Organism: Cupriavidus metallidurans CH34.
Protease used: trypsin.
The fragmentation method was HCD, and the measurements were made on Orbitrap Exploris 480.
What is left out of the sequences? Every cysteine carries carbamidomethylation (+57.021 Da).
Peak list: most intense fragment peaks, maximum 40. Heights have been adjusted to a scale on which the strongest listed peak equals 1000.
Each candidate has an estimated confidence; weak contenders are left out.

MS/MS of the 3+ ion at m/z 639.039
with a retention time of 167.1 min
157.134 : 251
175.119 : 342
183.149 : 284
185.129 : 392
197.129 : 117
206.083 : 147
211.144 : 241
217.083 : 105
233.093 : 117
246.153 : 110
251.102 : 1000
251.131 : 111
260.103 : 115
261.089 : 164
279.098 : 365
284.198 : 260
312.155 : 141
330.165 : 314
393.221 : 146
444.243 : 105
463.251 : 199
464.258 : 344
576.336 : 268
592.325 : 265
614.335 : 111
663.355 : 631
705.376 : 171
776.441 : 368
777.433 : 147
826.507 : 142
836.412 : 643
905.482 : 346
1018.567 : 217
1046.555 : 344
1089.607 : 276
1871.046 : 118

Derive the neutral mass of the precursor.
Applying (m/z − 1.00728) × 3 yields 1914.095 Da.

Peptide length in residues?
It contains 19 residues.

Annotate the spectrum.
175.119 y1, 246.153 y2, 393.221 y3, 464.258 y4, 592.325 y5, 663.355 y6, 776.441 y7, 905.482 y8, 1018.567 y9, 1089.607 y10, 185.129 b2, 284.198 b3, 826.507 b9, 444.243 y8-H2O²⁺, 157.134 a2

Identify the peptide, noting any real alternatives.
1. LAVIGSSVVALELAQAFAR, probability 99%

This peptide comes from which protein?
Mercuric reductase (merA, A0AAI8V071), residues 273 to 291.

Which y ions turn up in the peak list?
y1, y2, y3, y4, y5, y6, y7, y8, y9 and y10.

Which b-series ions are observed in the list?
b2, b3 and b9.